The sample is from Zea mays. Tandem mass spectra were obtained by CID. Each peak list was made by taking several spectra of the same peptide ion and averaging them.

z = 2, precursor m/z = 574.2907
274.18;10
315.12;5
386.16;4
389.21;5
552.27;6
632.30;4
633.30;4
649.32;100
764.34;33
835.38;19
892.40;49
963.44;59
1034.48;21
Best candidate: LAAGADPYDVR
P(correct): 0.99
Also possible: none
Mods: none
Calculated monoisotopic mass: 1146.5669 Da
Matched intensity: 97%
Bond coverage: 9 of 10
Order not fixed by the main ion series: V10-R11
Annotation: y_2 at 274.18; AGAD internal at 315.12; y_3 at 389.21; y_4 at 552.27; y_5-NH3 at 632.30; y_5 at 649.32; y_6 at 764.34; y_7 at 835.38; y_8 at 892.40; y_9 at 963.44; y_10 at 1034.48